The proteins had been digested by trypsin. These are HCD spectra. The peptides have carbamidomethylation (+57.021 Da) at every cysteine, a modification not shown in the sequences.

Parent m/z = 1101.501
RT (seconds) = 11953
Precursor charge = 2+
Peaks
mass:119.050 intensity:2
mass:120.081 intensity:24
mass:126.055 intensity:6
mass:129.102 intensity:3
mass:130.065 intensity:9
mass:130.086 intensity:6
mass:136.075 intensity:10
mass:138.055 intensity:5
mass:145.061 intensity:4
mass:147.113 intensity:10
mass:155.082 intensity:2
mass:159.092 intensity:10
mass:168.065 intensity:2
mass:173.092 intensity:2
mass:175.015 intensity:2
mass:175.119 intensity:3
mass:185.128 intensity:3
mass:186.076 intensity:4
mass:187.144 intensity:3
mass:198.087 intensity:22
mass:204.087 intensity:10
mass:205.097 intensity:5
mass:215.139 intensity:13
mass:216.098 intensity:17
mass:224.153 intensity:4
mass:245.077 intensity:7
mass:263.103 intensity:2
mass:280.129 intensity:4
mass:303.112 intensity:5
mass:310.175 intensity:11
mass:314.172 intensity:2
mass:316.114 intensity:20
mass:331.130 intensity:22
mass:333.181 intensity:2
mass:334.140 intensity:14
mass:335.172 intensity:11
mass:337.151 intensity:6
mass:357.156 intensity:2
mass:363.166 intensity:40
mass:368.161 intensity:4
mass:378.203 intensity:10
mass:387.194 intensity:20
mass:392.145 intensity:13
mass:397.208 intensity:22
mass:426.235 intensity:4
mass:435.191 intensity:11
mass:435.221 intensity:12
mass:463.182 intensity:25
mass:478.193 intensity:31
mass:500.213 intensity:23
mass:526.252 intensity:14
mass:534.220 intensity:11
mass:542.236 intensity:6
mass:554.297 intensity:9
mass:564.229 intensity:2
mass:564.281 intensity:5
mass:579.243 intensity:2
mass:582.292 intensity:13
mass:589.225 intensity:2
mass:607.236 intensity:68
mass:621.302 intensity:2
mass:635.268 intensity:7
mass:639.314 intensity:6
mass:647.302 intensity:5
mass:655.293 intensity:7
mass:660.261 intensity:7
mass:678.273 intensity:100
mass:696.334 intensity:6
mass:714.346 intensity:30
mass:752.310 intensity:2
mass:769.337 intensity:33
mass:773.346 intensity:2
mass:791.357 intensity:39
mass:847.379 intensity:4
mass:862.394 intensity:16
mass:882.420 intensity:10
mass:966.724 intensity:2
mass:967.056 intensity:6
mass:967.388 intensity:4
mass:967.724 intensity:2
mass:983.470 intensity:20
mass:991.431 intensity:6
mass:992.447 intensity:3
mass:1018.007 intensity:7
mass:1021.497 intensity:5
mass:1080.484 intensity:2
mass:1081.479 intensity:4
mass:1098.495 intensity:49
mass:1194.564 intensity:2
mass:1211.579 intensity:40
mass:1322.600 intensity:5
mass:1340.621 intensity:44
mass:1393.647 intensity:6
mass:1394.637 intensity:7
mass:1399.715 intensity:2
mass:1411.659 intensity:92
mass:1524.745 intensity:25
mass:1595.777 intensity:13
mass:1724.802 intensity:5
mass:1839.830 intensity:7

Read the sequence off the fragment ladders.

Precursor m/z 1101.501, charge 2+, neutral mass 2200.987 Da.

With water plus a proton (19.018) as the starting point, the y ladder from the C-terminus reads:
y1 147.113: +128.095 = K
y2 310.175: +163.062 = Y
y3 397.208: +87.033 = S
y4 526.252: +129.044 = E
y5 655.293: +129.041 = E
y6 769.337: +114.044 = N
y7 882.420: +113.083 = L/I
y8 983.470: +101.050 = T
y9 1098.495: +115.025 = D
y10 1211.579: +113.084 = L/I
y11 1340.621: +129.042 = E
y12 1411.659: +71.038 = A
y13 1524.745: +113.086 = L/I
y14 1595.777: +71.032 = A
Taking the last y ion from MH+ leaves 606.22 = a stretch that the mass alone does not identify

For the b series, read from the N-terminus and start from a proton (1.007):
b ion 145.061: +144.054 = a mass that would fit G + S
b ion 216.098: +71.037 = A
b ion 363.166: +147.068 = F
b ion 478.193: +115.027 = D
b ion 607.236: +129.043 = E
b ion 678.273: +71.037 = A
b ion 791.357: +113.084 = L/I
b ion 862.394: +71.037 = A
b ion 991.431: +129.037 = E

Together the steps give {144.054}AFDEALAELDTLNEESYK, with each open stretch written as its mass. I and L are not distinguished.

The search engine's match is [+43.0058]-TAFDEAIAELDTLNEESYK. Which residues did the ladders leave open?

- [+43.0058]-T: calculated 144.053, observed 144.054
Calculated mass 2201.001 Da; observed 2200.987 Da.

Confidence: 90%
Explained peaks: imm F at 120.08; y1-H2O at 129.10; y1-NH3 at 130.09; imm Y at 136.08; b1 at 145.06; y1 at 147.11; internal AI at 185.13; internal TL-CO at 187.14; b2-H2O at 198.09; internal TL at 215.14; b2 at 216.10; internal DE at 245.08; internal FD at 263.10; y2 at 310.18; internal EAI at 314.17; internal DEA at 316.11; internal AFD at 334.14; a3 at 335.17; b3 at 363.17; internal FDE at 392.15; y3 at 397.21; internal AFDE at 463.18; b4 at 478.19; y4 at 526.25; a5 at 579.24; b5-H2O at 589.23; b5 at 607.24; y5 at 655.29; b6-H2O at 660.26; b6 at 678.27; y6-NH3 at 752.31; y6 at 769.34; b7-H2O at 773.35; b7 at 791.36; b8 at 862.39; y7 at 882.42; y8 at 983.47; b9 at 991.43; y9-H2O at 1080.48; y9 at 1098.50; y10 at 1211.58; y11-H2O at 1322.60; y11 at 1340.62; y12-H2O at 1393.65; y12-NH3 at 1394.64; y12 at 1411.66; y13 at 1524.75; y14 at 1595.78